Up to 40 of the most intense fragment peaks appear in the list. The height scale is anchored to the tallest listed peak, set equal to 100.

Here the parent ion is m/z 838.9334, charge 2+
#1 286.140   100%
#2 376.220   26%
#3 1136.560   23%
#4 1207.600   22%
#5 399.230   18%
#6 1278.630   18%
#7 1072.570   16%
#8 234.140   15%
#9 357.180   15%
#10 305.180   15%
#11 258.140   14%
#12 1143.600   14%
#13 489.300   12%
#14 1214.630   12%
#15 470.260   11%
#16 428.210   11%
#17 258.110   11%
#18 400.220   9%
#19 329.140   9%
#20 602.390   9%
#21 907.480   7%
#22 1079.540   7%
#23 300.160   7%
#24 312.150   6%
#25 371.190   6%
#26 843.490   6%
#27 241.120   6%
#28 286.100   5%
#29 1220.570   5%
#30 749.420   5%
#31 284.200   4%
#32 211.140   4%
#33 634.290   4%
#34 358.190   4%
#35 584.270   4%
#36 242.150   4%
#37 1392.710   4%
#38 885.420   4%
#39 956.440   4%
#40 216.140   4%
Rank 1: DAVIAAGGDGTM[Oxidation]LLAASK
Match probability: 0.99
Other candidates: none found
Modified residues: oxidation on M12; Calculated monoisotopic mass: 1675.8451 Da; Error: +4.3 ppm; Explained intensity: 66%; Species: Rattus norvegicus; Peptide ends: one end was not made by the enzyme; Residues the ladder does not order: D1-V3, G8-D9, G10-T11, A16-K18
Annotation:
m/z 305.180: y3 +ASK
m/z 376.220: y4 +A
m/z 489.300: y5 +L
m/z 602.390: y6 +L
m/z 749.420: y7 +M[Oxidation]
m/z 907.480: y9 +GT
m/z 1079.540: y11 +GD
m/z 1136.560: y12 +G
m/z 1207.600: y13 +A
m/z 1278.630: y14 +A
m/z 286.140: b3 +DAV
m/z 399.230: b4 +I
m/z 470.260: b5 +A
m/z 843.490: y9-CH4SO
m/z 1143.600: y13-CH4SO
m/z 1214.630: y14-CH4SO
m/z 258.140: a3

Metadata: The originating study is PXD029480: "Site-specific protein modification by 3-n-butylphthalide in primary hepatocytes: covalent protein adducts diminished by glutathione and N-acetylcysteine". The sample derives from Rattus norvegicus. For digestion, trypsin was used. Instrument for these spectra: Q Exactive HF-X.